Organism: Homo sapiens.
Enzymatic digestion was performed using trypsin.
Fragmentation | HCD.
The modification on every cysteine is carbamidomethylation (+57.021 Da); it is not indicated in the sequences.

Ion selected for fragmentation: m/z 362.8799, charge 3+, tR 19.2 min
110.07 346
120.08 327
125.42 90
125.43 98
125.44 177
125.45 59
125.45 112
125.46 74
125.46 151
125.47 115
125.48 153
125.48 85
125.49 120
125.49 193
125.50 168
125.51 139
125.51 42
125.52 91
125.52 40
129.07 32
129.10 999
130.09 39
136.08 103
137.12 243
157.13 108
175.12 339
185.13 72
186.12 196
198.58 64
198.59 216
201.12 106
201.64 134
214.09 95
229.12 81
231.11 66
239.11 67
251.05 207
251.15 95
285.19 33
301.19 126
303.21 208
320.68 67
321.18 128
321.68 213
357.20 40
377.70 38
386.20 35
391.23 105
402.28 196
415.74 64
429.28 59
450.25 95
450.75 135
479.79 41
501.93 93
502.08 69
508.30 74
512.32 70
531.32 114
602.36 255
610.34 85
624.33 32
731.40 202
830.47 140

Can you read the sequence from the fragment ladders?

With a charge of 3+, the precursor at m/z 362.8799 amounts to 1085.618 Da as a neutral molecule.

Stepping through the y ions from the C-terminus, beginning from water plus a proton (19.018):
y1 175.12: +156.10 = R
y2 303.21: +128.09 = K
y3 402.28: +99.07 = V
y4 531.32: +129.04 = E
y5 602.36: +71.04 = A
y6 731.40: +129.04 = E
y7 830.47: +99.07 = V
Gap between the last y ion and the whole peptide (MH+): 256.16 = a mass that would fit K + Q

That gives [256.16 Da]VEAEVKR; these steps do not settle the rest.

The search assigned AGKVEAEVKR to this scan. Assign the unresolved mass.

AGK accounts for the 256.16 gap (calc. 256.154).
Calculated mass 1085.619 Da; observed 1085.618 Da.

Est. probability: 0.99
Fragment matches: b3-18(2+) (120.08), b2 (129.07), y1 (175.12), y3(2+) (201.64), GKV internal (285.19), y2 (303.21), y3 (402.28), y7(2+) (415.74), y8(2+) (479.79), y9(2+) (508.30), y4 (531.32), y5 (602.36), y6 (731.40), y7 (830.47)